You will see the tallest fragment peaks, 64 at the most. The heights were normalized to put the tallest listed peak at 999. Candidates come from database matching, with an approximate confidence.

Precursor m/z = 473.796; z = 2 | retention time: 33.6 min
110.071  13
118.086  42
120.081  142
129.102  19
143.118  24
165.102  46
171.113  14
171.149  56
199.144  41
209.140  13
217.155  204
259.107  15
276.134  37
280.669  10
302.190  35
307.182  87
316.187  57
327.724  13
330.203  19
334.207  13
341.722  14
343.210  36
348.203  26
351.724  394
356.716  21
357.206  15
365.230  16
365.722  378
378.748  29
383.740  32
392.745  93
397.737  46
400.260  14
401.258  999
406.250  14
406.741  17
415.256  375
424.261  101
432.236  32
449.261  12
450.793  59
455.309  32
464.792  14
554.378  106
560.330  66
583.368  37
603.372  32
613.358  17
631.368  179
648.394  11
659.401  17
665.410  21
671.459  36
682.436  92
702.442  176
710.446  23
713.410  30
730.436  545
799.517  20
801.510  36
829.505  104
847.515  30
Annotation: y1 +V at 118.086, y2 +V at 217.155, y6 at 671.459, y7 +Q at 799.517, y7^2+ at 400.260, b2 +FQ at 276.134, b3 +R at 432.236, b4 +K at 560.330, b4^2+ at 280.669, b5 +A at 631.368, b5^2+ at 316.187, b6 +V at 730.436, b6^2+ at 365.722, b7 +V at 829.505, b7^2+ at 415.256, y2-H2O at 199.144, b2-NH3 at 259.107, b5-H2O at 613.358, b5-H2O^2+ at 307.182, b6-NH3 at 713.410, b6-H2O^2+ at 356.716, b6-NH3^2+ at 357.206, b7-H2O^2+ at 406.250, b7-NH3^2+ at 406.741, a5 at 603.372, a6 at 702.442, a7 at 801.510, precursor-H2O^2+ at 464.792, int(AV-CO) at 143.118, int(AV) at 171.113, int(RKAV) at 455.309, imm F at 120.081
Best match: FQRKAVVV
Est. probability: 99%
Other possibilities: none close
Modified residues: none | Calculated mass: 945.5760 Da | Bond coverage: 7 of 7 | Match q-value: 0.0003 | Species: Homo sapiens | Observed mass: 945.577 Da | Stretches of unproven order: none

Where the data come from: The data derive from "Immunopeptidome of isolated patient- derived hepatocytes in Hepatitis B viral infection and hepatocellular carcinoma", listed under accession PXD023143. Species sampled: Homo sapiens. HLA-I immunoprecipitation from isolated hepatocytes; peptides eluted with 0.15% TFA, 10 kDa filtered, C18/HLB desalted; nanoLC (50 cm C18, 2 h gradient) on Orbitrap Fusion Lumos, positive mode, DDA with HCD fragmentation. Experimental condition: extract: HLA-I bound peptides (immunoprecipitation). Take into account that no protease digestion was applied to these peptides. Measured on Orbitrap Fusion Lumos (HCD).